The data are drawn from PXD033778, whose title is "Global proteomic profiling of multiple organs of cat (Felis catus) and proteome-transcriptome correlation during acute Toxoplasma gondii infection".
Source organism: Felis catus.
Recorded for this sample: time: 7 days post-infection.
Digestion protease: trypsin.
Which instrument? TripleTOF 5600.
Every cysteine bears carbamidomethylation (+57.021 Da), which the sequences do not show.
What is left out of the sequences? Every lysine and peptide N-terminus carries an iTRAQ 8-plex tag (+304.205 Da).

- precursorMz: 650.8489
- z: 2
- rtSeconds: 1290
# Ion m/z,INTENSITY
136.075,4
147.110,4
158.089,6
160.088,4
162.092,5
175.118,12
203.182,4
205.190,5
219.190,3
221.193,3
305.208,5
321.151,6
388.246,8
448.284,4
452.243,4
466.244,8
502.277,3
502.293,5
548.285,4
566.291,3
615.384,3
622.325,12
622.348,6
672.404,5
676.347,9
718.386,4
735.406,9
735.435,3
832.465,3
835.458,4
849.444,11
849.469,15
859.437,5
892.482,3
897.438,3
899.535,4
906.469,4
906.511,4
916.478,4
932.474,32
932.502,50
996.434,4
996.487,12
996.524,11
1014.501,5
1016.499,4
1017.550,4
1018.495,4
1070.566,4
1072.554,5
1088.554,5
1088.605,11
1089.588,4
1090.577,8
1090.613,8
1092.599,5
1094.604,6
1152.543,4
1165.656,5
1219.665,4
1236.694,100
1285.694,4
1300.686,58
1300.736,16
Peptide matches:
  M(ox)NLGVGAYR | 90%
Mods: oxidation on M1
Molecular formula: C49[13C]7H93N16[15N]O16S
Mass error: -6.1 ppm
Share of listed intensity explained: 28%
Cleavages seen: 6 of 8
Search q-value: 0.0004
Taxon: Felis catus
Measured neutral mass: 1299.683 Da
Annotated peaks: 136.075 (imm Y), 158.089 (y1-NH3), 175.118 (y1), 305.208 (intact tag), 321.151 (y2-NH3), 452.243 (b1), 466.244 (y4), 502.293 (b2-CH4SO), 548.285 (b2-H2O), 566.291 (b2), 622.325 (y6), 718.386 (b4-H2O), 735.406 (y7), 835.458 (b5), 849.469 (y8), 892.482 (b6), 1300.686 (prec)